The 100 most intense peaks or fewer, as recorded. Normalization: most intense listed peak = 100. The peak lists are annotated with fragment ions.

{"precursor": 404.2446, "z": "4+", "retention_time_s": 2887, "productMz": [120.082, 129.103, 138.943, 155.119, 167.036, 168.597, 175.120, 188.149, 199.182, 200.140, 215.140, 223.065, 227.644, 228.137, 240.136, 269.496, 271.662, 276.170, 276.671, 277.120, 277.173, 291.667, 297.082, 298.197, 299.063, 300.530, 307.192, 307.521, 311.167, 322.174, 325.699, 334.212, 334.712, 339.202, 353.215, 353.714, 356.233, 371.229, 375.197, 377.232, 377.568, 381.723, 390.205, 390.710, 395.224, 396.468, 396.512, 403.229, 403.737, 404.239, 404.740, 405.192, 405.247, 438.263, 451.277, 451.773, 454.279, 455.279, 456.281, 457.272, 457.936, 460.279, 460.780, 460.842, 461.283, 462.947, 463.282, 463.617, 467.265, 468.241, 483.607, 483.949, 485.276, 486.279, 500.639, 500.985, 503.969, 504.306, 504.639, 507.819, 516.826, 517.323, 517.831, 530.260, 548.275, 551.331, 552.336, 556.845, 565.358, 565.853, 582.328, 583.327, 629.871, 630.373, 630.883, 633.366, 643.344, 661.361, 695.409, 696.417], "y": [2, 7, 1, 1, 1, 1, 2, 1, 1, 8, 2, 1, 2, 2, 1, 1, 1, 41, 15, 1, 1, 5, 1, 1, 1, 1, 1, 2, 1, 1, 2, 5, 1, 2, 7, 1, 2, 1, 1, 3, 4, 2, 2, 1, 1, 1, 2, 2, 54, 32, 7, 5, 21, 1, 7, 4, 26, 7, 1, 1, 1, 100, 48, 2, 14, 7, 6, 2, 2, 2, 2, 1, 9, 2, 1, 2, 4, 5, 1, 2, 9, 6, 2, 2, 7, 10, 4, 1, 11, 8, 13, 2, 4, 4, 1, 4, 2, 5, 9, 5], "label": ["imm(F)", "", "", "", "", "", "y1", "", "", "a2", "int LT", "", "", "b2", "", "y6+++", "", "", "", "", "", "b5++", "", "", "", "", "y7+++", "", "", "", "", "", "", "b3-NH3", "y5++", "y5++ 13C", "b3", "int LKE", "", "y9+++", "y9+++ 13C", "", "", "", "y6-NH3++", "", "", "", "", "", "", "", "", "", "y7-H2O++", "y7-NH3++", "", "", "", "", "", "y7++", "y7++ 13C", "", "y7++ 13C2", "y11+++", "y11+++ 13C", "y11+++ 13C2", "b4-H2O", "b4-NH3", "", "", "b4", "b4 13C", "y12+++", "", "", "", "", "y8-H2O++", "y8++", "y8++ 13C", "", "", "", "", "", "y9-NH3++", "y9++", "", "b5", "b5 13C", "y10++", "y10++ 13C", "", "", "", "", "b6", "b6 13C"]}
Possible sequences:
1) NLKEPLLTFRLNR (prob. 99%)
PTMs: none
Molecular formula: C73H124N22O19
Theoretical neutral mass: 1612.9413 Da
Error: +4.9 ppm
Matched intensity: 50%
Neutral mass: 1612.949 Da

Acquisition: The sample material stems from Homo sapiens. The digest was prepared with trypsin. The peptide ions were fragmented by HCD.